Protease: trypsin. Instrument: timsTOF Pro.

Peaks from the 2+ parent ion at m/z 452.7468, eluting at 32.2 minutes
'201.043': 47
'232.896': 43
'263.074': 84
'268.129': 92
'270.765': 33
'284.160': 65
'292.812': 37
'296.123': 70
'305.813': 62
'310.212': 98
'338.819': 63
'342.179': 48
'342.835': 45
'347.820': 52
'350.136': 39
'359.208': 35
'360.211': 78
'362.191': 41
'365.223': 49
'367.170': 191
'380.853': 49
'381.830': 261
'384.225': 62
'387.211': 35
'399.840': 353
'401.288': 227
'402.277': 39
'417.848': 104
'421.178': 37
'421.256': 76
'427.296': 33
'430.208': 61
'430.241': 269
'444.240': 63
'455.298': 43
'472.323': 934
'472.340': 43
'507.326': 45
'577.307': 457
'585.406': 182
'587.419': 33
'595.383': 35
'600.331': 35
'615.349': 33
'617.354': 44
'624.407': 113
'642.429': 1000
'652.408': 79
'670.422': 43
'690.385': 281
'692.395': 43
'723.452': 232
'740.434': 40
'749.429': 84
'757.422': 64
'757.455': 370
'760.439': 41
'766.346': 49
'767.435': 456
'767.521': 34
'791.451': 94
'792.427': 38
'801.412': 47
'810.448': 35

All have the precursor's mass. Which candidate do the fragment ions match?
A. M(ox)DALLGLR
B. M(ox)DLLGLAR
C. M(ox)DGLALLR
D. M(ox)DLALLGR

Choice C, M(ox)DGLALLR.

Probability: 0.99
Ions assigned:
ion	m/z
y6	642.43
y4	472.32
y7	757.46
y3	401.29
y5	585.41
prec-NH3++	444.24
y4-NH3	455.30
y7-NH3	740.43